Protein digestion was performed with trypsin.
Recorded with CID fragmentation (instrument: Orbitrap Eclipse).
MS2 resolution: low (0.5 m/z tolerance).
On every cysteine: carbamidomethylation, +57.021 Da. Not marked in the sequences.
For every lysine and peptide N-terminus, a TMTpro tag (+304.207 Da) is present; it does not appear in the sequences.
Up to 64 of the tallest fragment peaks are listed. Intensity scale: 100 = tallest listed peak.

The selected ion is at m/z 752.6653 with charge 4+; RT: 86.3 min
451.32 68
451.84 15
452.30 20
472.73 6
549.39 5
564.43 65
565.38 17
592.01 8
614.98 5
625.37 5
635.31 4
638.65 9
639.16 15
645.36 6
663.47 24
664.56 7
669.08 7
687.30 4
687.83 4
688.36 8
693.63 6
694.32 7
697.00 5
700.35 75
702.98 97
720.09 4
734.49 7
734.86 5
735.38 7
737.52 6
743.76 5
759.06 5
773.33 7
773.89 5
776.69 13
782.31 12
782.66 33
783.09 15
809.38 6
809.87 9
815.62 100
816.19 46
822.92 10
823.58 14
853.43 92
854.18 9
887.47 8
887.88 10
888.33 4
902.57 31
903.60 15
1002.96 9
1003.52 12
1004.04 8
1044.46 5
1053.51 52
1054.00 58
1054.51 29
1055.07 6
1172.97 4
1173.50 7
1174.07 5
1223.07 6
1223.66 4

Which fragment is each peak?
451.32 [y(1) +K], 564.43 [y(2) +L], 663.47 [y(3) +V], 734.49 [y(4) +A], 902.57 [y(6) +PA], 451.84 [y(6)^2], 472.73 [b(6)^2], 700.35 [b(10)^2], 773.33 [b(11)^2 +F], 822.92 [b(12)^2 +V], 887.88 [b(13)^2 +E], 1002.96 [b(15)^2 +CA], 1054.00 [b(16)^2 +T], 565.38 [y(2) isotope], 664.56 [y(3) isotope], 903.60 [y(6) isotope]

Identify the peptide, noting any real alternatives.
RPATDVPEVEFVECATPAAVLK, probability 0.99